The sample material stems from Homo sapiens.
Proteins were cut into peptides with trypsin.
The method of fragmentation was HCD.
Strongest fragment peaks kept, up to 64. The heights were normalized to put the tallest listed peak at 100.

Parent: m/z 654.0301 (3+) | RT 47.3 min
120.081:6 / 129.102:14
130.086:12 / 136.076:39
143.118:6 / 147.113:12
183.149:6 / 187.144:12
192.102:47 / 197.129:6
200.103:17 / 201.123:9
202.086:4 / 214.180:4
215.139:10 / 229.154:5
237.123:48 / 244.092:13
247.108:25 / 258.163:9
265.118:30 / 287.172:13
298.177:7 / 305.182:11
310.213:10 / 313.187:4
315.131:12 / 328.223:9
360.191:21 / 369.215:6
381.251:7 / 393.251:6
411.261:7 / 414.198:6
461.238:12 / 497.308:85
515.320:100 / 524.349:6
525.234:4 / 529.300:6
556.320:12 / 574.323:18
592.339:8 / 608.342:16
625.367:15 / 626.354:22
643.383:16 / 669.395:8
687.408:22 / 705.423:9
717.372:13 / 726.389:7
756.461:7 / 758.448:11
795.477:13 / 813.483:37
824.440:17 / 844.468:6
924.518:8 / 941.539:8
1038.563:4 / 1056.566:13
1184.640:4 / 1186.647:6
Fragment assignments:
m/z 129.102: y1-H2O
m/z 130.086: y1-NH3
m/z 136.076: immonium Y
m/z 147.113: y1
m/z 187.144: internal-TL-CO
m/z 197.129: internal-TL-H2O
m/z 200.103: internal-AQ
m/z 201.123: y2-NH3
m/z 215.139: internal-TL
m/z 237.123: a2
m/z 244.092: internal-QD
m/z 247.108: b2-H2O
m/z 258.163: y5++
m/z 265.118: b2
m/z 287.172: y3-H2O
m/z 298.177: internal-PLS
m/z 305.182: y3
m/z 310.213: internal-LTL-H2O
m/z 313.187: y6-H2O++
m/z 315.131: internal-AQD
m/z 328.223: internal-LTL
m/z 360.191: b3-H2O
m/z 369.215: internal-PLSA
m/z 414.198: internal-DQGL
m/z 461.238: b4-H2O
m/z 497.308: y5-H2O
m/z 515.320: y5
m/z 574.323: b5-H2O
m/z 592.339: b5
m/z 625.367: y6-H2O
m/z 626.354: y6-NH3
m/z 643.383: y6
m/z 687.408: b6-H2O
m/z 705.423: b6
m/z 756.461: y7
m/z 758.448: b7-H2O
m/z 795.477: y8-H2O
m/z 813.483: y8
m/z 924.518: y9-NH3
m/z 941.539: y9
m/z 1038.563: y10-H2O
m/z 1056.566: y10
First choice: YTLTLLAQDQGLQPLSAK
How sure: 0.99
Modifications: none | Formula: C88H146N22O28 | Theoretical neutral mass: 1959.0677 Da | Mass error: +0.4 ppm | Matched intensity: 79% | Bond coverage: 11 of 17 | Protein: Protocadherin-12 (PCDH12, Q9NPG4) | Organism: Homo sapiens